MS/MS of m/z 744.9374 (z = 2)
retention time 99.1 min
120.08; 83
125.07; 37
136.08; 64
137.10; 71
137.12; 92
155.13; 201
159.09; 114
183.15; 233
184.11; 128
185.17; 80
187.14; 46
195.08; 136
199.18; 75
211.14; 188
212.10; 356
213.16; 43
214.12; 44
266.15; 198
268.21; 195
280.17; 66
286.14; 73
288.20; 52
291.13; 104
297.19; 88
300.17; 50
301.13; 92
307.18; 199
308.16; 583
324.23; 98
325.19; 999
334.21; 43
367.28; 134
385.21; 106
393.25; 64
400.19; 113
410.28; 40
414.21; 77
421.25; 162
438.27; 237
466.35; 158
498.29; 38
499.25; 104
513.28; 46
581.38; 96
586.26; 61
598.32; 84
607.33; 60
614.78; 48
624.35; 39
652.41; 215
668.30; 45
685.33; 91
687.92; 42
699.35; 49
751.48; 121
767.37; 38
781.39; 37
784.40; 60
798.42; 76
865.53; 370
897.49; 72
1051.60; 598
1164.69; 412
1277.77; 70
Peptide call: NPILWNVADVVIK[Label:13C(6)15N(2)]
ID confidence: very high
Modified residues: a heavy SILAC label on K13; Precursor mass error: +0.7 ppm; Backbone bonds with an ion: 12 of 12; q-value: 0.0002; Protein's organism: Homo sapiens; Neutral mass: 1487.860 Da
Ion assignments: b3 = 325.19, y9 = 1051.60, b3-NH3 = 308.16, y10 = 1164.69, y8 = 865.53, b2 = 212.10, b4 = 438.27, int. PI-CO = 183.15, y6 = 652.41, y1 = 155.13, b3-H2O = 307.18, y2 = 268.21, int. PI = 211.14, b4-NH3 = 421.25, y4 = 466.35, b2-NH3 = 195.08, y3 = 367.28, a2 = 184.11, y7 = 751.48, imm. W = 159.09, int. VADV = 385.21, int. PIL = 324.23, y5 = 581.38, int. WN = 301.13, y1-H2O = 137.12, a3 = 297.19, int. VI-CO = 185.17, int. LWN = 414.21, int. VAD = 286.14, y11 = 1277.77, b5-NH3 = 607.33, int. LW = 300.17, int. LWNV = 513.28, int. NV = 214.12, int. VI = 213.16, y12(2+) = 687.92, a4 = 410.28, b5 = 624.35

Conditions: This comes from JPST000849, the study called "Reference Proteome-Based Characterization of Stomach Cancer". organism=Homo sapiens. Sample details: strain: SNU-1; material: cells; health: stomach cancer; fraction: fraction 7. Enzyme: trypsin. Acquisition details: instrument Q Exactive, fragmentation HCD.